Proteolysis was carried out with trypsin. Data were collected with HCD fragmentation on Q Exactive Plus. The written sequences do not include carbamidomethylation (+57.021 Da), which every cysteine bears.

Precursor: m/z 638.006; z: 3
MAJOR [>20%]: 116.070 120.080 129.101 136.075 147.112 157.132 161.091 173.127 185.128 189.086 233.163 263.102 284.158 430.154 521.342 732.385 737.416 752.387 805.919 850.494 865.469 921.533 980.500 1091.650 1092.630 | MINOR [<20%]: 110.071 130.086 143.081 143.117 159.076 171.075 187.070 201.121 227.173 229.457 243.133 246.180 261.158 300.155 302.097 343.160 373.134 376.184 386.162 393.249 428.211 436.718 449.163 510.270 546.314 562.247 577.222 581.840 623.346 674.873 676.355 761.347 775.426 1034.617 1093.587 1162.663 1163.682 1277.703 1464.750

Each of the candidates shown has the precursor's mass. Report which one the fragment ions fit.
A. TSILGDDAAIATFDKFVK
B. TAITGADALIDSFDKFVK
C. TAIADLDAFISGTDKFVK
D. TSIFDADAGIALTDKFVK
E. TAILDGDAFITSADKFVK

Selected: D, TSIFDADAGIALTDKFVK.

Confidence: almost certain, 99%
Fragment annotation:
mz,ion
147.112,y1
246.180,y2
393.249,y3
521.342,y4
737.416,y6
850.494,y7
921.533,y8
1034.617,y9
581.840,y11^2+
1277.703,y12
674.873,y13^2+
732.385,y14^2+
805.919,y15^2+
189.086,b2
129.101,y1-18
130.086,y1-17
171.075,b2-18
284.158,b3-18
161.091,a2
157.132,int(IA-28)
159.076,int(DA-28)
173.127,int(SI-28)
185.128,int(IA)
187.070,int(DA)
201.121,int(SI)
233.163,int(IF-28)
261.158,int(IF)
263.102,int(FD)
302.097,int(DAD)
373.134,int(DADA)
376.184,int(IFD)
449.163,int(FDAD)
120.080,immonium F